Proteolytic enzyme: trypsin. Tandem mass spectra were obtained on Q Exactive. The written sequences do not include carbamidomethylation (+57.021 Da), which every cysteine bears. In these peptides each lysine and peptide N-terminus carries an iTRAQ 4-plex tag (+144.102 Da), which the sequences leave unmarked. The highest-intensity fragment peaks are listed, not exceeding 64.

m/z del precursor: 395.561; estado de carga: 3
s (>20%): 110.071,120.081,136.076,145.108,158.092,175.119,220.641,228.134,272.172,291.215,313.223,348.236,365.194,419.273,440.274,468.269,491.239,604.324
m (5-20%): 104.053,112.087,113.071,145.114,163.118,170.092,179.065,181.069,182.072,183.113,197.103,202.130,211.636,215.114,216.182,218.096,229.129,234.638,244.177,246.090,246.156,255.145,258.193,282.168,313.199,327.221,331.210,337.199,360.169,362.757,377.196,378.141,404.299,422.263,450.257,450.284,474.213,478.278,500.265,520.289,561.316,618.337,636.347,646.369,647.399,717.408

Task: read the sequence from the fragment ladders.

With m/z 395.561 and charge 3+, the precursor has a neutral mass of 1183.661 Da.

Start at 19.018 (water plus a proton) and follow the y series from the C-terminus:
y1 175.119: +156.101 = R
y2 246.156: +71.037 = A
y3 377.196: +131.040 = M
y4 491.239: +114.043 = N
y5 604.324: +113.085 = L/I
y6 717.408: +113.084 = L/I
Whole peptide (MH+) minus the last y ion: 467.26 = a gap of unknown composition

The b ions, taken from the N-terminus, build up from a proton (1.007):
b1 244.177: +243.170 = V with the terminal +144.10
b2 331.210: +87.033 = S
b3 468.269: +137.059 = H

Matched to VSHILNMAR, 1183.662 Da calc. The masses do not tell L from I, so that choice is not read from the ladders.

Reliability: 0.99
Fragment assignments: y1 175.119, y2 246.156, y3 377.196, y4 491.239, y5 604.324, y6 717.408, b1 244.177, b2 331.210, b3 468.269, b3++ 234.638, y1-NH3 158.092, y2-NH3 229.129, y3-NH3 360.169, y4-NH3 474.213, b2-H2O 313.199, b3-H2O 450.257, a1 216.182, a3 440.274, NM-CO internal 218.096, LN internal 228.134, NM internal 246.090, HILN internal 478.278, M immonium 104.053, H immonium 110.071, R-NH3 immonium 112.087, tag ion 145.108